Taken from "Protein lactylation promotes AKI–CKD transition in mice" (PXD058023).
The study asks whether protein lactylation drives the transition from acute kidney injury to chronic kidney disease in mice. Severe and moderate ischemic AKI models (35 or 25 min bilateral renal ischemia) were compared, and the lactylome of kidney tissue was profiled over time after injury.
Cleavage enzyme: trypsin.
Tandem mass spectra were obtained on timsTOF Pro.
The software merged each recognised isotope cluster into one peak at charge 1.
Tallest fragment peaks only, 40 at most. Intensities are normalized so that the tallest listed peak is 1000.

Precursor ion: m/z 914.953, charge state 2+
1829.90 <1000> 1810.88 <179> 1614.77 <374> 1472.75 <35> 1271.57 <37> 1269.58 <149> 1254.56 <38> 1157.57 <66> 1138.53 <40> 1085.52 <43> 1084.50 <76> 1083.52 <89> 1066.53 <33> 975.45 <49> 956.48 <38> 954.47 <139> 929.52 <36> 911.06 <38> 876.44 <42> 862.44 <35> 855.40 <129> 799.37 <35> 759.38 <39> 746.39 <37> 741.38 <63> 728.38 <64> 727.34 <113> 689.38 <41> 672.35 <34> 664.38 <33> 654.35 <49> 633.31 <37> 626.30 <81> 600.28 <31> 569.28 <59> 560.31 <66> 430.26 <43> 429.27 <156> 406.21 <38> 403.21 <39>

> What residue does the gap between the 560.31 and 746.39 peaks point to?
Observed difference: 186.08. Matching residue: tryptophan (W). Residue mass: 186.08.

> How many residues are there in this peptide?
Peptide length = 14 residues.

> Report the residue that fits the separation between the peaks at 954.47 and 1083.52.
Taking the difference yields 129.05, in agreement with glutamate (E), residue mass 129.04.

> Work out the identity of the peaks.
- y3, 406.21
- y4, 569.28
- y5, 626.30
- y6, 727.34
- y7, 855.40
- y8, 954.47
- y9, 1083.52
- y10, 1269.58
- y12, 1614.77
- b3, 429.27
- b4, 560.31
- b5, 746.39
- y12-NH3^2, 799.37
- b5-H2O, 728.38
- b7-H2O, 956.48
- b8-NH3, 1085.52

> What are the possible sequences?
TIK[hydroxyisobutyryl]MWEVQTGYC[Carbamidomethyl]VK - probable

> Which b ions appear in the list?
b3, b4 and b5.

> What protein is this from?
Platelet-activating factor acetylhydrolase IB subunit beta (Pafah1b1, P63005), residues 215 to 228.